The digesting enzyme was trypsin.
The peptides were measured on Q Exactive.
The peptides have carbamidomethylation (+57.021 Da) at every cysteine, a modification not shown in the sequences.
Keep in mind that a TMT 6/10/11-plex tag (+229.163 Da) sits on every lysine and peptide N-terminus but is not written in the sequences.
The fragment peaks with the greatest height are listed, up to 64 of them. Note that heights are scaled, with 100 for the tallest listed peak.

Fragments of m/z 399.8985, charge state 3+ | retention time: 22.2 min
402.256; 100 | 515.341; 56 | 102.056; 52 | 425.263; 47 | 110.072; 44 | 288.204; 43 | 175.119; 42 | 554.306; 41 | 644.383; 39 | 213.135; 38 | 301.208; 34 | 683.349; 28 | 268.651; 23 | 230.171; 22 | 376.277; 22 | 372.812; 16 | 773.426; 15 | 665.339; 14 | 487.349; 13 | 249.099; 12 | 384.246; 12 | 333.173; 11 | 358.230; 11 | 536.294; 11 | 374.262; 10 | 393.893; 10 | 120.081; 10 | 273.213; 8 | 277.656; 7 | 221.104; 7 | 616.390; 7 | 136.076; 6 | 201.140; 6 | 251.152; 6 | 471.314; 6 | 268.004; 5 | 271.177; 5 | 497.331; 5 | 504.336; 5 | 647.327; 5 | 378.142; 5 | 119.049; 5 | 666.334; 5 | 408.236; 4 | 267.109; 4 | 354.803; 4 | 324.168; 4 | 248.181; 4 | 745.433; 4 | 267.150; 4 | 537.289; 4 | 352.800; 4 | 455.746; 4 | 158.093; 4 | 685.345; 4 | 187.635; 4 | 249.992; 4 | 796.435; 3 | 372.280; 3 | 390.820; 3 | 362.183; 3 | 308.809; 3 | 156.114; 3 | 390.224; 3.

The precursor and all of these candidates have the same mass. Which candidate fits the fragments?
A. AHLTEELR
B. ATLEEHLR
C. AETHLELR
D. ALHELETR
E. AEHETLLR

Chosen: B (ATLEEHLR).

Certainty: 99%
Assigned peaks:
* 402.256 = b2
* 515.341 = b3
* 102.056 = imm(E)
* 425.263 = y3
* 110.072 = imm(H)
* 288.204 = y2
* 175.119 = y1
* 554.306 = y4
* 644.383 = b4
* 213.135 = y3 2+
* 301.208 = b1
* 683.349 = y5
* 268.651 = y4-H2O 2+
* 230.171 = intact tag
* 773.426 = b5
* 665.339 = y5-H2O
* 487.349 = a3
* 249.099 = int. EH-H2O
* 384.246 = b2-H2O
* 333.173 = y5-H2O 2+
* 536.294 = y4-H2O
* 374.262 = a2
* 393.893 = p-H2O 3+
* 273.213 = a1
* 277.656 = y4 2+
* 616.390 = a4
* 251.152 = int. HL
* 271.177 = y2-NH3
* 497.331 = b3-H2O
* 408.236 = y3-NH3
* 267.109 = int. EH
* 745.433 = a5
* 455.746 = b6 2+
* 158.093 = y1-NH3
* 796.435 = y6